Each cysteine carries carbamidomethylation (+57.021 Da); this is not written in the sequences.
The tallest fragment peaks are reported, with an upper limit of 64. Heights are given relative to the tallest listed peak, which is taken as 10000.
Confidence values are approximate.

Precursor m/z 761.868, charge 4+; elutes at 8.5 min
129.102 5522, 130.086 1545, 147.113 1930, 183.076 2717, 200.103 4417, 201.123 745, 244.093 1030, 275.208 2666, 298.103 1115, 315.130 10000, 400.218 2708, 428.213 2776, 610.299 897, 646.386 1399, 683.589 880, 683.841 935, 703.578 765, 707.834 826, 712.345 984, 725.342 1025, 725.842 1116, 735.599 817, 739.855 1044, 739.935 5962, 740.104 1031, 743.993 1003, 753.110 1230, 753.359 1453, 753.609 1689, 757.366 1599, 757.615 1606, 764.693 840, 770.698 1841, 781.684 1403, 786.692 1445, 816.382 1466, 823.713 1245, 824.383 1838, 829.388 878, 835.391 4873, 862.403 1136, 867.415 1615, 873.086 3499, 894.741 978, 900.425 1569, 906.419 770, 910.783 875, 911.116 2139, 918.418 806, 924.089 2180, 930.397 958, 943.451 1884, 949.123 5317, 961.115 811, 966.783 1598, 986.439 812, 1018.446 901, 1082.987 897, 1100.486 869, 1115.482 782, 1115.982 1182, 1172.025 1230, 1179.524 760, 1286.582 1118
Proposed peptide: AQDIIGHHQSEDRETSDRAHDENKKK [90%]
Molecular formula: C123H198N44O47
Cleavages seen: 10 of 25
Source protein: Zinc finger CCCH domain-containing protein 13 (ZC3H13, Q5T200)
Position in protein: 934-959
Measured neutral mass: 3043.443 Da
Order not fixed by the main ion series: A1-Q2, H8-E11, D12-D21, E22-K24
Annotated peaks: 129.102 y1-H2O | 130.086 y1-NH3 | 147.113 y1 | 183.076 b2-NH3 | 200.103 b2 | 244.093 internal QD | 275.208 y2 | 298.103 b3-NH3 | 315.130 b3 | 400.218 a4 | 428.213 b4 | 610.299 y15+++ | 646.386 y5 | 757.366 parent-H2O++++ | 757.615 parent-NH3++++ | 770.698 y19+++ | 816.382 y20+++ | 835.391 y21+++ | 873.086 y22+++ | 910.783 y23+++ | 911.116 y23+++ isotope | 924.089 b24+++ | 949.123 y24+++ | 966.783 b25+++

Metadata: The sample under study is from Homo sapiens. Recorded for this sample: clinical group: histologically normal; time: adult; material: natural killer cells; extract: basic reversed-phase peptide fractionation; method: basic reversed-phase fractionation, LTQ Orbitrap Elite; fraction: 15. Proteolysis: trypsin. For these spectra the fragmentation method was HCD.